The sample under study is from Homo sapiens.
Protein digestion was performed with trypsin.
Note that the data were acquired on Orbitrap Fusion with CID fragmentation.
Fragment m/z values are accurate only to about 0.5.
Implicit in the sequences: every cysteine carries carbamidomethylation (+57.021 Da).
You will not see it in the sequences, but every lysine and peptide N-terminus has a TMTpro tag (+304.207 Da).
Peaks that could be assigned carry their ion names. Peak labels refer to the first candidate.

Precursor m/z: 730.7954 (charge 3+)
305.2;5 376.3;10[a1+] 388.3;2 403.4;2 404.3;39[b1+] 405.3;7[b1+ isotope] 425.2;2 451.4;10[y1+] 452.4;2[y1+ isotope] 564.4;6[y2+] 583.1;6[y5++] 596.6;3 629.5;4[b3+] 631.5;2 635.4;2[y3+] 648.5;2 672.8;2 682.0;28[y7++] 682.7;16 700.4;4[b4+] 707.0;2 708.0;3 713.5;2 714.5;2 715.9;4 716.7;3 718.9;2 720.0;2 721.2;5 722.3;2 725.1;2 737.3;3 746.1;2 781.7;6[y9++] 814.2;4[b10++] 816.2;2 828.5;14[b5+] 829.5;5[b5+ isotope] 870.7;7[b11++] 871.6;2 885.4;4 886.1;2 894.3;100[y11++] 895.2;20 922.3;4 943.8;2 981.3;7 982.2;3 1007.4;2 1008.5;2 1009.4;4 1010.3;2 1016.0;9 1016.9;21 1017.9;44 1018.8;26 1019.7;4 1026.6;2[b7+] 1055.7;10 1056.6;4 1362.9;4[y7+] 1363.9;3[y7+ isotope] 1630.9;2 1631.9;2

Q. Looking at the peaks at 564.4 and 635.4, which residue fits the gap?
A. The separation is 71.0, consistent with alanine (A) at residue mass 71.0.

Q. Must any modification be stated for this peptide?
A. No, none to report.

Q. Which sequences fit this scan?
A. VPQAQPTKPALK
How sure: firm